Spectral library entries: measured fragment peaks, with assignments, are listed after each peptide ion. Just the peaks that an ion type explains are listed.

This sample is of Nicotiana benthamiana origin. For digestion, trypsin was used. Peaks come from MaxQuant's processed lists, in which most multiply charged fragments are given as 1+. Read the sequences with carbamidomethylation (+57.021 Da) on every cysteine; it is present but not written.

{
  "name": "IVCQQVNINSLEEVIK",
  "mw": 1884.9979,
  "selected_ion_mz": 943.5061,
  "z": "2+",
  "moz": [101.07,129.10,130.09,133.04,147.11,185.16,213.16,228.13,257.12,260.10,260.20,289.10,359.26,373.19,388.16,417.15,488.31,501.25,516.22,612.28,617.35,629.31,728.38,730.43,817.47,931.51,955.50,1044.59,1141.61,1158.64,1257.70,1368.74,1385.77,1495.81,1496.80,1513.82,1656.83,1673.85],
  "rel_int": [703,694,871,4980,1682,3613,2488,509,969,869,2023,7095,998,2517,680,5444,1934,1091,2595,586,1628,2393,771,967,2247,6895,465,2808,947,10000,6333,1741,3201,376,1241,502,456,815],
  "label": ["Q immonium","y1-18","y1-17","C(cam) immonium","y1","a2","b2","int. QV","int. QQ","int. VC","y2","int. CQ","y3","b3","int. VCQ","int. CQQ","y4","b4","int. VCQQ","b5-17","y5","b5","b6","y6","y7","y8","b8","y9","y10-17","y10","y11","y12-17","y12","y13-18","y13-17","y13","y14-17","y14"]
}
Probability correct: 99%